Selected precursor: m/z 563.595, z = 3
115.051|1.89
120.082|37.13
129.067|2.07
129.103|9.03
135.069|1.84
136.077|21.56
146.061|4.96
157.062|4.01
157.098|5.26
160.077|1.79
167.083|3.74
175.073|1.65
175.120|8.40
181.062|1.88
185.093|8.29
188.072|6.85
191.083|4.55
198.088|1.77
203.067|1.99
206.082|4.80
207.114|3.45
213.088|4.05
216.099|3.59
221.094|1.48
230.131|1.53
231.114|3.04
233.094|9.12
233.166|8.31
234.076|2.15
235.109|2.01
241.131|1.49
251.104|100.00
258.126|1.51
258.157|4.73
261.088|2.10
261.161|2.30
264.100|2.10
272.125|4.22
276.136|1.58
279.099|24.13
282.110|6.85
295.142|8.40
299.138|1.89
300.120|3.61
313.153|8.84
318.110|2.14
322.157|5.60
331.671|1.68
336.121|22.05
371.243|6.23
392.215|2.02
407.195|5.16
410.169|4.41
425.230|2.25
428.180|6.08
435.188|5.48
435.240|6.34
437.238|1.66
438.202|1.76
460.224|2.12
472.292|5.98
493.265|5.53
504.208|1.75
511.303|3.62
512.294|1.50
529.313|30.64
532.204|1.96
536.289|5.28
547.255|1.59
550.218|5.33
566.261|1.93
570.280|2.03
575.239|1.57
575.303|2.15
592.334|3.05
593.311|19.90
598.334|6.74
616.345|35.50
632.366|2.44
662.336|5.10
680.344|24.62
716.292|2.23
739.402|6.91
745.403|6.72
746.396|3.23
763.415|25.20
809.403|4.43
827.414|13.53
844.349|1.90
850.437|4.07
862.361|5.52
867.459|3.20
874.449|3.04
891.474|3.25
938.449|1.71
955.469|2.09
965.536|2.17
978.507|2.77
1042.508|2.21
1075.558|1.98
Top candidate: DYGVDPSQFSGTLM[Oxidation]R
Estimated probability: 99%
Other possibilities: none
Mods: oxidation on M14 | Formula: C72H109N19O26S | Theoretical neutral mass: 1687.7512 Da | From protein: Protein phosphatase PTC7 homolog (PPTC7, Q8NI37) | Protein's organism: Homo sapiens | Neutral mass: 1687.763 Da
Marked peaks: 120.082: imm(F); 129.103: int(GV-CO); 136.077: imm(Y); 157.098: int(GV); 167.083: int(PS-H2O); 175.120: y1; 185.093: int(PS); 198.088: int(SQ-H2O); 207.114: int(FS-CO); 213.088: int(DP); 216.099: int(SQ); 221.094: int(YG); 235.109: int(FS); 251.104: a2; 258.157: y2-CH4SO; 261.088: b2-H2O; 272.125: int(GVD); 276.136: int(QF); 279.099: b2; 282.110: int(DPS-H2O); 295.142: int(PSQ-H2O); 300.120: int(DPS); 313.153: int(PSQ); 318.110: b3-H2O; 322.157: y2; 331.671: y6-H2O 2+; 336.121: b3; 371.243: y3-CH4SO; 407.195: a4; 428.180: int(DPSQ); 435.188: b4; 435.240: y3; 460.224: int(PSQF); 472.292: y4-CH4SO; 529.313: y5-CH4SO; 532.204: b5-H2O; 536.289: y4; 547.255: int(PSQFS); 550.218: b5; 570.280: y10 2+; 575.303: y5-H2O; 593.311: y5; 616.345: y6-CH4SO; 662.336: y6-H2O; 680.344: y6; 716.292: b7-H2O; 763.415: y7-CH4SO; 809.403: y7-H2O; 827.414: y7; 844.349: b8-H2O; 862.361: b8; 891.474: y8-CH4SO; 938.449: y8-NH3; 955.469: y8; 978.507: y9-CH4SO; 1042.508: y9; 1075.558: y10-CH4SO

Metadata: The material is from Homo sapiens. The digesting enzyme was trypsin. MS2 fragmentation method: HCD.